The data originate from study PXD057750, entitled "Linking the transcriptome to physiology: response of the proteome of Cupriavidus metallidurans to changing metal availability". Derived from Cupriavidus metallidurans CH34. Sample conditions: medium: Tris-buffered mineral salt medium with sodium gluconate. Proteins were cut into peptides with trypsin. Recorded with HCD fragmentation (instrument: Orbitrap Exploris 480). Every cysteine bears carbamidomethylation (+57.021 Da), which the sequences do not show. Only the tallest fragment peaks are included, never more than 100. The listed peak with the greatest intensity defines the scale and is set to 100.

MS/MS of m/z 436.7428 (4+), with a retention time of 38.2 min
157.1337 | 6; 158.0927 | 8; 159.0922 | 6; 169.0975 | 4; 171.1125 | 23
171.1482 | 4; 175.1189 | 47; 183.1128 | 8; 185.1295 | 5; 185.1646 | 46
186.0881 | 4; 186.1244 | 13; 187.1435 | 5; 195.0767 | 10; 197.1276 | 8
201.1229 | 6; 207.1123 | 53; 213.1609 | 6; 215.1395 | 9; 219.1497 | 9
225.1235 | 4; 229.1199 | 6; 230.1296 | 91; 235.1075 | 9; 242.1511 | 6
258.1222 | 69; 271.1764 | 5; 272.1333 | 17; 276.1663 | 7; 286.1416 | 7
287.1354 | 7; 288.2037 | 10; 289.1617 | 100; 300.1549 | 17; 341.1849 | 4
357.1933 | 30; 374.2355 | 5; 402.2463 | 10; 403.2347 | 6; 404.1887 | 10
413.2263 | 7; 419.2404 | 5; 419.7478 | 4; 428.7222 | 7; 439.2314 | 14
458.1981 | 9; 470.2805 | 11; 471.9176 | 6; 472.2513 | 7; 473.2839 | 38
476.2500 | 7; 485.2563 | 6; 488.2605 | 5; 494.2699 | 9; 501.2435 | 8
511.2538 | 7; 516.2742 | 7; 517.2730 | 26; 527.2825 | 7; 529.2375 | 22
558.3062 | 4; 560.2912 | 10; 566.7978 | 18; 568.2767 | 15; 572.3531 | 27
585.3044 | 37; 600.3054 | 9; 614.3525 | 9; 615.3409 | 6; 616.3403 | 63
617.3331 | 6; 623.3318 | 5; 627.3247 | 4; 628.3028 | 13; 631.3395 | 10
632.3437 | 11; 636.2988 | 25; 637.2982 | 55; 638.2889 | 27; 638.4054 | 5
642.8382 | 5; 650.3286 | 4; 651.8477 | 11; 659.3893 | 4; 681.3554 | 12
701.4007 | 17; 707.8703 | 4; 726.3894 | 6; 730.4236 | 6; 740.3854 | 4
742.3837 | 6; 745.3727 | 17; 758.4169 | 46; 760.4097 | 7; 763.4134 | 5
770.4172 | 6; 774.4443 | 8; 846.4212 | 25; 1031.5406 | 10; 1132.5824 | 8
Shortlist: {"VITQGITGKTGQFHTR": 0.99}
Mods: none
Theoretical neutral mass: 1742.9428 Da
Mass error: -0.4 ppm
Cleavages seen: 11 of 15
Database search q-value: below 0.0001
Organism: Cupriavidus metallidurans
Observed mass: 1742.942 Da
Order not fixed by the main ion series: V1-I2, T3-Q4, G8-K9, G11-Q12
Fragment annotation: 158.0927 (y1-NH3) | 175.1189 (y1) | 185.1646 (a2) | 207.1123 (y3²⁺) | 213.1609 (b2) | 272.1333 (y4-NH3²⁺) | 276.1663 (y2) | 287.1354 (internal-TQG) | 413.2263 (y3) | 516.2742 (y9²⁺) | 560.2912 (y4) | 566.7978 (y10²⁺) | 623.3318 (y11²⁺) | 642.8382 (y12-H2O²⁺) | 651.8477 (y12²⁺) | 726.3894 (b14-NH3²⁺) | 745.3727 (y6) | 846.4212 (y7) | 1031.5406 (y9) | 1132.5824 (y10)
Another precursor seems to contribute: RGDEAVLEYTR (3+), giving 439.2314 (y3) | 458.1981 (b4) | 529.2375 (b5) | 628.3028 (b6) | 681.3554 (y5)